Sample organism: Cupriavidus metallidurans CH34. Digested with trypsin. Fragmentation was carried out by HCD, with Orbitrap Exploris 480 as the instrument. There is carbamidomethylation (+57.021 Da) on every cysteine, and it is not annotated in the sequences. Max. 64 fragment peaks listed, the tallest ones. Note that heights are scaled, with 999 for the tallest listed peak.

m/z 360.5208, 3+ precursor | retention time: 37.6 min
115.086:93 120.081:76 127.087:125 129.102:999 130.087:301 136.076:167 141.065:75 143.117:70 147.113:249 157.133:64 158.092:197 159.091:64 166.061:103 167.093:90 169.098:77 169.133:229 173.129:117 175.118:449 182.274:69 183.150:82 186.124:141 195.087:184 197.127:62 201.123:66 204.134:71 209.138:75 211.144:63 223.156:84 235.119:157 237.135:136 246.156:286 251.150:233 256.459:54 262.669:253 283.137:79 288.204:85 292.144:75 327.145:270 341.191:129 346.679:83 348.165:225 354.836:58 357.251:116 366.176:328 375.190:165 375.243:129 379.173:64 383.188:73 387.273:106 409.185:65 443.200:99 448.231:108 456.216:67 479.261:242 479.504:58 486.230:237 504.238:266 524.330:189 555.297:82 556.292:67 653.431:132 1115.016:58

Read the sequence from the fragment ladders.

The precursor is at m/z 360.5208, its charge is 3+, and its neutral mass is 1078.541 Da.

From a start of water plus a proton (19.018), the y ions read from the C-terminal end:
y1 175.118: +156.100 = R
y2 246.156: +71.038 = A
y4 504.238: +258.082 = perhaps E + E
Delta mass, final y ion to intact peptide (MH+): 575.31 = a stretch that the mass alone does not identify

b series, N-terminal end first, starting from the mass of a proton (1.007):
b2 251.150: +250.143 = maybe H + L/I; order not shown
b3 366.176: +115.026 = D
b4 479.261: +113.085 = L/I

b 479.261 plus y 504.238 differs from the neutral mass plus two protons by 97.06 = P

Partial sequence: (250.143 Da)DLP(258.082 Da)AR. L = Leu or Ile.

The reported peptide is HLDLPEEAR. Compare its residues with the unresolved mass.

Gap 250.143 -> HL (250.143)
Gap 258.082 -> EE (258.085)
Its calculated mass is 1078.541 Da, and the precursor gives 1078.541.

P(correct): 0.99
Peaks accounted for: y1-NH3 (158.092), y1 (175.118), a2 (223.156), y2 (246.156), b2 (251.150), y5-H2O²⁺ (292.144), b3-H2O (348.165), b3 (366.176), b4 (479.261), y4-H2O (486.230), y4 (504.238)